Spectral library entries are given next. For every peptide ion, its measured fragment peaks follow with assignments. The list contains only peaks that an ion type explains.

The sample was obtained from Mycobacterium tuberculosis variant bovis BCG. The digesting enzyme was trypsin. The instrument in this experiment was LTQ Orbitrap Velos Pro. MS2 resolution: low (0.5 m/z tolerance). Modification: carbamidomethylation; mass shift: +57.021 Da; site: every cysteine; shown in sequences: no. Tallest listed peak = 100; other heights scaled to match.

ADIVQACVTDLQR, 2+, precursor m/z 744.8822
(300.14,19%) [b3]
(303.15,10%) [y2]
(371.23,11%) [a4]
(399.17,18%) [b4]
(416.25,14%) [y3]
(527.27,21%) [b5]
(531.31,56%) [y4]
(532.31,11%) [y4 iso1]
(536.96,9%) [y9-H2O²⁺]
(546.03,12%) [y9²⁺]
(595.26,20%) [y10²⁺]
(598.32,31%) [b6]
(632.37,70%) [y5]
(633.36,16%) [y5 iso1]
(651.95,10%) [y11²⁺]
(731.40,31%) [y6]
(732.47,11%) [y6 iso1]
(736.07,11%) [precursor-H2O²⁺]
(857.43,34%) [b8]
(858.50,10%) [b8 iso1]
(891.45,92%) [y7]
(892.45,28%) [y7 iso1]
(940.52,9%) [b9-H2O]
(958.48,29%) [b9]
(959.46,11%) [b9 iso1]
(962.50,100%) [y8]
(963.54,34%) [y8 iso1]
(1073.55,22%) [b10]
(1090.55,79%) [y9]
(1091.58,30%) [y9 iso1]
(1186.56,13%) [b11]
(1189.70,11%) [y10]
(1314.63,11%) [b12]
(1315.73,9%) [b12 iso1]
Reliability: very high, 99%

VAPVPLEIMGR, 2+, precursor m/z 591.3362
(339.23,3%) [a4]
(367.23,4%) [b4]
(408.38,6%) [y7²⁺]
(476.32,1%) [y4]
(506.41,100%) [y9²⁺]
(541.87,3%) [y10²⁺]
(582.34,5%) [precursor-H2O²⁺]
(815.49,33%) [y7]
(816.50,11%) [y7 iso1]
(1011.60,7%) [y9]
(1012.60,3%) [y9 iso1]
Reliability: very high, 99%

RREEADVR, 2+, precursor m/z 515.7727
(175.16,10%) [y1]
(256.23,5%) [y2-H2O]
(274.23,82%) [y2]
(313.17,18%) [b2]
(507.01,94%) [precursor-H2O²⁺]
(507.75,33%) [precursor-NH3²⁺]
(589.34,9%) [y5]
(700.39,6%) [y6-H2O]
(718.41,6%) [y6]
(739.34,12%) [b6-H2O]
(740.31,16%) [b6-NH3]
(741.40,8%) [b6-NH3 iso1]
(757.36,100%) [b6]
(758.37,27%) [b6 iso1]
Reliability: high, 95%

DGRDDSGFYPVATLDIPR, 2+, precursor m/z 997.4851
(385.23,17%) [y3]
(444.11,5%) [b4]
(559.17,8%) [b5]
(785.47,3%) [y7]
(940.18,100%) [y17²⁺]
(981.51,11%) [y9]
(982.64,6%) [y9 iso1]
(1013.38,3%) [b9]
(1144.64,3%) [y10]
(1435.72,15%) [y13]
(1436.73,11%) [y13 iso1]
(1494.77,6%) [b14]
(1495.66,3%) [b14 iso1]
(1550.83,4%) [y14]
(1591.71,3%) [b15-H2O]
(1592.63,6%) [b15-NH3]
(1593.76,2%) [b15-NH3 iso1]
(1609.70,20%) [b15]
(1610.67,14%) [b15 iso1]
(1722.87,3%) [b16]
(1723.91,3%) [b16 iso1]
Reliability: very high, 99%

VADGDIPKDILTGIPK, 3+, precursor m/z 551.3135
(171.10,3%) [b2]
(515.30,4%) [y5]
(541.54,5%) [y10²⁺]
(597.95,3%) [y11²⁺]
(628.48,3%) [y6]
(684.04,11%) [y13²⁺]
(732.53,4%) [y14-H2O²⁺]
(741.57,100%) [y7 or y14²⁺]
(768.05,2%) [y15-H2O²⁺]
(777.10,38%) [y15²⁺]
Reliability: very high, 99%